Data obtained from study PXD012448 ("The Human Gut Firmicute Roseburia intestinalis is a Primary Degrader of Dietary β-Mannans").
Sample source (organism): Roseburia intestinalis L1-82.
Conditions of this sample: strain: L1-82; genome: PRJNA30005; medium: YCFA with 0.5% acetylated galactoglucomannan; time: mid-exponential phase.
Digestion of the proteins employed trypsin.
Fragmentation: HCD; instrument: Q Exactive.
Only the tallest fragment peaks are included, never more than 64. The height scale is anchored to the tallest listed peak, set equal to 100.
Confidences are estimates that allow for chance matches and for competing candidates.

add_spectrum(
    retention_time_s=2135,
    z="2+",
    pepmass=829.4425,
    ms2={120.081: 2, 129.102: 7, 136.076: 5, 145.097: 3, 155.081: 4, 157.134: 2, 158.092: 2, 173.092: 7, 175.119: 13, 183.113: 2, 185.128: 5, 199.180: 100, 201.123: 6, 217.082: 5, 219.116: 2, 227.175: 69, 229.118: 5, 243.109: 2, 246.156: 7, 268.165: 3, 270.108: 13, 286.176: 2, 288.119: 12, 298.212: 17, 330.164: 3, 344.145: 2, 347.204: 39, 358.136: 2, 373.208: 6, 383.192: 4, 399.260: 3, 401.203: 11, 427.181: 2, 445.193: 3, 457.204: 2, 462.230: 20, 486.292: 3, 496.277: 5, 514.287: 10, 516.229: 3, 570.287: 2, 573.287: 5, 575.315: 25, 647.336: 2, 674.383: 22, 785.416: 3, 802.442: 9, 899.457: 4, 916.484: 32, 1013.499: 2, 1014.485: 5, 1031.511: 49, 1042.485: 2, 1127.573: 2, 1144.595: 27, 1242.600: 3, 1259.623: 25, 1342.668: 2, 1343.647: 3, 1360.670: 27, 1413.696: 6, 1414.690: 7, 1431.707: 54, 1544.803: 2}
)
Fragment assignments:
- y1 +R, 175.119
- y2 +A, 246.156
- y3 +T, 347.204
- y4 +D, 462.230
- y5 +L, 575.315
- y6 +V, 674.383
- y7 +Q, 802.442
- y8 +N, 916.484
- y9 +D, 1031.511
- y10 +I, 1144.595
- y11 +D, 1259.623
- y12 +T, 1360.670
- y13 +A, 1431.707
- y14 +I, 1544.803
- b2 +II, 227.175
- b3 +A, 298.212
- b4 +T, 399.260
- b5 +D, 514.287
- y1-NH3, 158.092
- y7-NH3, 785.416
- y8-NH3, 899.457
- y9-H2O, 1013.499
- y9-NH3, 1014.485
- y10-NH3, 1127.573
- y11-NH3, 1242.600
- y12-H2O, 1342.668
- y12-NH3, 1343.647
- y13-H2O, 1413.696
- y13-NH3, 1414.690
- b5-H2O, 496.277
- a2, 199.180
- a5, 486.292
- internal AT-CO, 145.097
- internal AT-H2O, 155.081
- internal IA-CO, 157.134
- internal AT, 173.092
- internal IA, 185.128
- internal DI-CO, 201.123
- internal TD, 217.082
- internal DI, 229.118
- internal NQ, 243.109
- internal IAT-H2O, 268.165
- internal ATD-H2O, 270.108
- internal IAT, 286.176
- internal ATD, 288.119
- internal TDI, 330.164
- internal DID, 344.145
- internal DNQ, 358.136
- internal IATD, 401.203
- internal TDID, 445.193
- internal DNQV, 457.204
Suggested sequence: IIATDIDNQVLDTAR
Assignment confidence: 99%
Competing matches: none
Mods: none | Formula: C70H120N20O26 | Mass error: +1.3 ppm | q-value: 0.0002 | From protein: protein-glutamate O-methyltransferase (cheR, C7GDH8) | Organism: Roseburia intestinalis | Observed mass: 1656.870 Da | Residues whose order the peaks leave open: none